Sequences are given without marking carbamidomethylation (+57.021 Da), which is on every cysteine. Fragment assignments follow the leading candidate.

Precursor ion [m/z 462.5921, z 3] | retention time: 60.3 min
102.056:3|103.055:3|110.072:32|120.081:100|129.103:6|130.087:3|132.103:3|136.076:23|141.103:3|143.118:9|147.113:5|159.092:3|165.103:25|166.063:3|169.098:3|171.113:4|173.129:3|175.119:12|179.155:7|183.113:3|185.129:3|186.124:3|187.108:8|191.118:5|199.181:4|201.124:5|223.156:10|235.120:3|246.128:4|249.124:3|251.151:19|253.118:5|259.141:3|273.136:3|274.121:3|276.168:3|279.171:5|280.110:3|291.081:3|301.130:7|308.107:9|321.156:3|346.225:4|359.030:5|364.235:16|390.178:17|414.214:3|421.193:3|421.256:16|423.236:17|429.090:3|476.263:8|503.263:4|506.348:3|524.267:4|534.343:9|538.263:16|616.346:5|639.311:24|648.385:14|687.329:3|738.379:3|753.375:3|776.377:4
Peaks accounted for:
m/z 175.119: y1
m/z 276.168: y2
m/z 423.236: y3
m/z 538.263: y4
m/z 639.311: y5
m/z 738.379: y6
m/z 251.151: b2
m/z 364.235: b3
m/z 421.256: b4
m/z 534.343: b5
m/z 648.385: b6
m/z 259.141: y2-NH3
m/z 346.225: b3-H2O
m/z 223.156: a2
m/z 506.348: a5
m/z 143.118: LG-CO internal
m/z 171.113: LG internal
m/z 173.129: VT-CO internal
m/z 183.113: VT-H2O internal
m/z 201.124: VT internal
m/z 249.124: FT internal
m/z 110.072: immonium H
m/z 120.081: immonium F
Plausible peptides: {"HLLGINVTDFTR": 0.99}
PTMs: none
Formula: C62H100N18O18
Monoisotopic mass: 1384.7463 Da
Mass error: +5.9 ppm
Intensity explained: 60%
Protein match: Myosin-9 (MYH9, P35579)
Taxon: Homo sapiens

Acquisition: Species: Homo sapiens. The study asks how oncogenic NRAS Q61 mutants are stabilised in melanoma and identifies CK1δ and the deubiquitinase USP46 as regulators. Tandem affinity purification coupled to mass spectrometry was used to find interactors of FLAG-S-tagged NRAS Q61R and USP46, compared with an empty vector control, in melanoma cells. Protease used: trypsin. Data were collected with HCD fragmentation on Q Exactive.